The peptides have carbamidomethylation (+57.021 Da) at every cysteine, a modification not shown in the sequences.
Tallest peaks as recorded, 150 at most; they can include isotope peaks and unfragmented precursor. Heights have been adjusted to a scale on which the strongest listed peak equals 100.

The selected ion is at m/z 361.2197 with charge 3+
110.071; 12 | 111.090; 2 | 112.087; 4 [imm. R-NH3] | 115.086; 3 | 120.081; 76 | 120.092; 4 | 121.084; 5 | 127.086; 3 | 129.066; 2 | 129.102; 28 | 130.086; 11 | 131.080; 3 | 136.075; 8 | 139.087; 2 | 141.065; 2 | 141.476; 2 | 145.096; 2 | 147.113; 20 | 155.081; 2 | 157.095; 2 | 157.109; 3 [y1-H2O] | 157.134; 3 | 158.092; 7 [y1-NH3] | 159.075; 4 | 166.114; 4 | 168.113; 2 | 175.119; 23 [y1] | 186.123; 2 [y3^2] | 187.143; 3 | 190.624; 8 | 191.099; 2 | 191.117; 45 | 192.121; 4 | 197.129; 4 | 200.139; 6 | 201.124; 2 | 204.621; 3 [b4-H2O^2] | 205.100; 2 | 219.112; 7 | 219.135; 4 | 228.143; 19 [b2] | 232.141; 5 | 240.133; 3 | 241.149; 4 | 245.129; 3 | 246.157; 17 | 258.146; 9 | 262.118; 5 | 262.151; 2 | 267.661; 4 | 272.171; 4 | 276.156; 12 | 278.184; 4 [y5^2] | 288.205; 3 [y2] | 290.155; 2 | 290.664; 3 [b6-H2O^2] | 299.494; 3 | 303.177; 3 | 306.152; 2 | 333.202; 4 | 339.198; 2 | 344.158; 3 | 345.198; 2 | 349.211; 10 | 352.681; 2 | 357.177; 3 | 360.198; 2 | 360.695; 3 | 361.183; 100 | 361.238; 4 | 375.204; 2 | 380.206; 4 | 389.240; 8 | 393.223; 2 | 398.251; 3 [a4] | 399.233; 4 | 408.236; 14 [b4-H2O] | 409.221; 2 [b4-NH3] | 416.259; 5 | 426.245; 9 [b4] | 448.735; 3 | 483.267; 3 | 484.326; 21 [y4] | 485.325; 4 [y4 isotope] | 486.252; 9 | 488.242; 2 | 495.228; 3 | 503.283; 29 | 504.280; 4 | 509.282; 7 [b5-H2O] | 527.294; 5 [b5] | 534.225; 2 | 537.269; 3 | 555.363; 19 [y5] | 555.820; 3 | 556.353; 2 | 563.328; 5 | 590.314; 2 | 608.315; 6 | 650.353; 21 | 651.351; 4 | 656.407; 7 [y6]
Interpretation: RAPTTALT[-18.0106]LR
Match confidence: 90%
Other possibilities: none
PTMs: dehydration on T8
Elemental formula: C47H84N16O13
Monoisotopic mass: 1080.6404 Da
Mass error: -2.9 ppm
Share of listed intensity explained: 20%
Bond coverage: 7 of 9
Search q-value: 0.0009

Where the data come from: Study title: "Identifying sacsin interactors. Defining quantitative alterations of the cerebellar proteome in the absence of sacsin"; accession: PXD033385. Organisms in this study: Homo sapiens and Mus musculus. Sample details: strain: C57BL/6; material: cerebellum; genotype: wild type; extract: whole tissue lysate (8 M urea); method: Orbitrap Exploris 480. Digestion: trypsin. Ion dissociation was performed by HCD.